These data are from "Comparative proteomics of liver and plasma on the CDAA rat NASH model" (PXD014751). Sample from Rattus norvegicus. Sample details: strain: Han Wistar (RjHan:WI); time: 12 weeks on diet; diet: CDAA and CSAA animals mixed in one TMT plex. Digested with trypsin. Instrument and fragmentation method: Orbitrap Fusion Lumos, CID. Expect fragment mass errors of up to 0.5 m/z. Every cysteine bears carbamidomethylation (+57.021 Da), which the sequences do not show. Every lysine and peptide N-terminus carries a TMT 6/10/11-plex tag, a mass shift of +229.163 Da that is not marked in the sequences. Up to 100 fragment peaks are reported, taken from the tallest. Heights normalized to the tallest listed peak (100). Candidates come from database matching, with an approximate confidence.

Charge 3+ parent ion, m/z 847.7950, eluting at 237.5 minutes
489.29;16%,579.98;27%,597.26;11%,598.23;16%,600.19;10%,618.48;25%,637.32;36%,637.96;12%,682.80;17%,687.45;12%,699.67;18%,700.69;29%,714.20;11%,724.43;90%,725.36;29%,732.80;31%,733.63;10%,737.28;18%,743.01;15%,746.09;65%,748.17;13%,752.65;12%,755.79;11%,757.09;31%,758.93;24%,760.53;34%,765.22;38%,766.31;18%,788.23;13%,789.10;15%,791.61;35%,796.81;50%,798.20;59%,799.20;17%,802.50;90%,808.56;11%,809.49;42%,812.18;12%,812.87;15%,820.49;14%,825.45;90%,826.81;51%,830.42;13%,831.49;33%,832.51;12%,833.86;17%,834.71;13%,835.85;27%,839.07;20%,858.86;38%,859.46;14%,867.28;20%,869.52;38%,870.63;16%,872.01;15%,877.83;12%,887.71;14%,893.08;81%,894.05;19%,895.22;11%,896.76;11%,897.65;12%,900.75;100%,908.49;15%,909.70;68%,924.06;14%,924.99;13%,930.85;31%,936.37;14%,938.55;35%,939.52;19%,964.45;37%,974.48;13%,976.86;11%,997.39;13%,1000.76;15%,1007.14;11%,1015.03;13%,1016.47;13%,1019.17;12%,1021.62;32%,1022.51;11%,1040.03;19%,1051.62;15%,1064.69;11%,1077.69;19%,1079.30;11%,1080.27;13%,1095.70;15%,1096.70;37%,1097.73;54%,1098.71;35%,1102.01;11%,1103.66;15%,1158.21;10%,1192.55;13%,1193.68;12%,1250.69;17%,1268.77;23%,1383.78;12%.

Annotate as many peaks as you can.
579.98 -> b8²⁺; 637.32 -> b9²⁺; 724.43 -> y6; 725.36 -> y6+i; 746.09 -> b11²⁺; 802.50 -> b12²⁺; 809.49 -> b5; 825.45 -> y7; 858.86 -> b13²⁺; 908.49 -> b6; 909.70 -> b14²⁺; 938.55 -> y8; 939.52 -> y8+i; 1021.62 -> b7; 1022.51 -> b7+i; 1051.62 -> y9; 1268.77 -> y11; 1383.78 -> y12

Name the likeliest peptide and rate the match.
AFVFDVLHDGCLITPPELLR
Probability correct: 0.99
Alternatives: none in contention

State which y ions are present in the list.
y6, y7, y8, y9, y11 and y12.